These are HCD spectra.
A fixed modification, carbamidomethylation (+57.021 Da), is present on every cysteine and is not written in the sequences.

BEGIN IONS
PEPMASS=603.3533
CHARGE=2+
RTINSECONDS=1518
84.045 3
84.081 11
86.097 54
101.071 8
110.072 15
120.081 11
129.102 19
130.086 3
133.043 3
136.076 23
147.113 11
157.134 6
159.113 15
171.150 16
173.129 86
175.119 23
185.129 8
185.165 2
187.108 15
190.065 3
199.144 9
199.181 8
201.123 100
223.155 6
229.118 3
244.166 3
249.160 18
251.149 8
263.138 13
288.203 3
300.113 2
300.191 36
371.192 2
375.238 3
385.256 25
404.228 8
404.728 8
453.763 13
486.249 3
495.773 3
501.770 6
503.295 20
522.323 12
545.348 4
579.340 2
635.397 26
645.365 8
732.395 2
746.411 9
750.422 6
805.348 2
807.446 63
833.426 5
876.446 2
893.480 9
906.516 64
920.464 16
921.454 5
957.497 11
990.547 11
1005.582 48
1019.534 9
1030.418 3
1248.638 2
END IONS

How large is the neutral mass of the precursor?
Multiplying (m/z − 1.00728) by 2 gives a neutral mass of 1204.692 Da.

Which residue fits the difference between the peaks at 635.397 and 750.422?
With a residue mass of 115.027, aspartate (D) matches the gap of 115.025.

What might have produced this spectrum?
1. TVVVGDLHPLR | 0.99

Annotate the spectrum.
86.097: imm. L/I
110.072: imm. H
171.150: internal-VV-CO
173.129: a2
175.119: y1
199.144: internal-VV
201.123: b2
223.155: internal-LH-CO
229.118: internal-DL
251.149: internal-LH
288.203: y2
300.191: b3
371.192: internal-VVGD
385.256: y3
404.228: y7++
404.728: y7++ isotope
453.763: y8++
503.295: y9++
635.397: y5
750.422: y6
807.446: y7
906.516: y8
1005.582: y9

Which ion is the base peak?
m/z 201.123 is due to b2, that is, the first 2 residues (TV), charge 1+.

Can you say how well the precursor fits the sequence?
The error is -0.6 ppm relative to the theoretical m/z of 603.3537.

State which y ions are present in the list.
y1, y2, y3, y5, y6, y7, y8 and y9.